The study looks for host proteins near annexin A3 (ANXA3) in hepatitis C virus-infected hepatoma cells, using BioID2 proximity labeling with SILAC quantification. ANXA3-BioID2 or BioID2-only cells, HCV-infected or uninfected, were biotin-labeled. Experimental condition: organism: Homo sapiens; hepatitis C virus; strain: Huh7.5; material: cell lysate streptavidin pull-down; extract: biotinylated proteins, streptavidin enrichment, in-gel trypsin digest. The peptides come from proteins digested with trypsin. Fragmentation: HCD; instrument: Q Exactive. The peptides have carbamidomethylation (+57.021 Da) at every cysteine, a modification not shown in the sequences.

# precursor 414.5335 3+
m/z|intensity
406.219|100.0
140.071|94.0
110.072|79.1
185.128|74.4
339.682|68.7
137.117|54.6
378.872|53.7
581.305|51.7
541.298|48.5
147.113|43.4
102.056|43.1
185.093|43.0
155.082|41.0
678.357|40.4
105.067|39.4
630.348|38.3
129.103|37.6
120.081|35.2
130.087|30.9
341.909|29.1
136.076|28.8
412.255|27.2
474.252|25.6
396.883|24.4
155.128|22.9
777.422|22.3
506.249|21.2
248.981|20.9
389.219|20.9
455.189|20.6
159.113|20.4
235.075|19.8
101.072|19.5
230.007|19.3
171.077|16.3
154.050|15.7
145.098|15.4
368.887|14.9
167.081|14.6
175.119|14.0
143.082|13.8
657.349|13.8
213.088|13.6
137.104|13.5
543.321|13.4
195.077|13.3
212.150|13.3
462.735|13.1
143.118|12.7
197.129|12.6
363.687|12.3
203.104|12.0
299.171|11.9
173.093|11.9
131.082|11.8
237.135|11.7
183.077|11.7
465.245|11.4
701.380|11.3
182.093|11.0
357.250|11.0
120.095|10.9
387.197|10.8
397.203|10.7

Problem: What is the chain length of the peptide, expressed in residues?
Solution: 10 residues.

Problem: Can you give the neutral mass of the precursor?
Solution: 1240.579 Da, i.e. (m/z − 1.00728) × 3.

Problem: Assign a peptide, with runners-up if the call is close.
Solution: ETSM(ox)VHELNR(+10) (secure, 99%)

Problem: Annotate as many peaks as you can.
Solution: {"185.128": "y1", "299.171": "y2", "412.255": "y3", "541.298": "y4", "678.357": "y5", "339.682": "y5²⁺", "777.422": "y6", "389.219": "y6²⁺", "462.735": "y7²⁺", "506.249": "y8²⁺", "474.252": "y8-CH4SO²⁺", "213.088": "b2-H2O", "102.056": "a1", "203.104": "a2", "110.072": "imm(H)"}

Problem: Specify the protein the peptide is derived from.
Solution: Protein transport protein Sec61 subunit alpha isoform 1 (SEC61A1, P61619, Homo sapiens), residues 406 to 415.

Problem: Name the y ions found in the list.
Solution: y1, y2, y3, y4, y5, y6, y7 and y8.

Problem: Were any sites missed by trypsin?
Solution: None were missed.

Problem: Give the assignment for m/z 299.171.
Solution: The peak at m/z 299.171 is assigned to y2, which represents the last 2 residues (NR), charge 1+.